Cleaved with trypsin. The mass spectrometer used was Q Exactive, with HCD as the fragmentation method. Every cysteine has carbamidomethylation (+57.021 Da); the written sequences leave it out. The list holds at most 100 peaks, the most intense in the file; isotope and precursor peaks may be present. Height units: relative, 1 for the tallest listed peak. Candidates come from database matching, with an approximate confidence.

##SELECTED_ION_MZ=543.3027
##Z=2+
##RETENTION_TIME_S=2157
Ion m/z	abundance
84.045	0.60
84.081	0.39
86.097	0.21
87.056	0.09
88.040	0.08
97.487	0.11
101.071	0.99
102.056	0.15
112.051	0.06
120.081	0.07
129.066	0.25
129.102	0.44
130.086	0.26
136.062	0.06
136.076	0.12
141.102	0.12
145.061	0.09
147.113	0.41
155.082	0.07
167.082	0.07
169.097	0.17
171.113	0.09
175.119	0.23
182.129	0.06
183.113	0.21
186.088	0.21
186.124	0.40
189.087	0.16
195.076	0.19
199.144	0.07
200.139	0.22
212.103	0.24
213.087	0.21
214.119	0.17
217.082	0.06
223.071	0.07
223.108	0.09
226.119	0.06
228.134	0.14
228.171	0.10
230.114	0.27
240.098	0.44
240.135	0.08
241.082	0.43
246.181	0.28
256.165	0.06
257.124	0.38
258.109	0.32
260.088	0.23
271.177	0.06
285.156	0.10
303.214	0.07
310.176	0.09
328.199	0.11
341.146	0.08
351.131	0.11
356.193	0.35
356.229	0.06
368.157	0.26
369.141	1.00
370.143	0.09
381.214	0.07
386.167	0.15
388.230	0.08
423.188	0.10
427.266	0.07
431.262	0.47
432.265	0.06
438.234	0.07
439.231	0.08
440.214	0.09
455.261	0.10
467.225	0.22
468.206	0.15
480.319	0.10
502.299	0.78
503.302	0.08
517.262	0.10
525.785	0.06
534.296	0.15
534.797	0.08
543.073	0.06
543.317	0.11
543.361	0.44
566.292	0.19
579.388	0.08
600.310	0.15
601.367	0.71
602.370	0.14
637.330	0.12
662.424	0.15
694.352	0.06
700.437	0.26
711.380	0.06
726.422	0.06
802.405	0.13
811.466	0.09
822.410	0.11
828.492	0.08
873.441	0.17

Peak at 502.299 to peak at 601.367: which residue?
Between the peaks lies a gap of 99.068, matching valine (V), for which the residue mass is 99.068.

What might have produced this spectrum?
QEQVVAGQVK, very strong, 99%

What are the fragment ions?
m/z 84.045: immonium E-18
m/z 84.081: immonium K-17
m/z 101.071: a1
m/z 102.056: immonium E
m/z 129.066: int AG
m/z 129.102: y1-18
m/z 130.086: y1-17
m/z 147.113: y1
m/z 171.113: int VA
m/z 186.088: int GQ
m/z 199.144: int VV
m/z 200.139: int QV-28
m/z 228.134: int QV
m/z 228.171: y2-18
m/z 230.114: a2
m/z 240.098: b2-18
m/z 241.082: b2-17
m/z 246.181: y2
m/z 257.124: int AGQ
m/z 258.109: b2
m/z 285.156: int GQV
m/z 356.193: int VAGQ
m/z 356.229: y3-18
m/z 368.157: b3-18
m/z 369.141: b3-17
m/z 370.143: b3-17 M+1
m/z 386.167: b3
m/z 431.262: y4
m/z 432.265: y4 M+1
m/z 467.225: b4-18
m/z 468.206: b4-17
m/z 502.299: y5
m/z 503.302: y5 M+1
m/z 534.296: prec-18^2+
m/z 534.797: prec-18^2+ M+1
m/z 566.292: b5-18
m/z 601.367: y6
m/z 602.370: y6 M+1
m/z 637.330: b6-18
m/z 694.352: b7-18
m/z 700.437: y7
m/z 811.466: y8-17
m/z 822.410: b8-18
m/z 828.492: y8

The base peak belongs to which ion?
The peak at m/z 369.141 is assigned to b3-17, which represents the first 3 residues (QEQ), charge 1+ after loss of ammonia.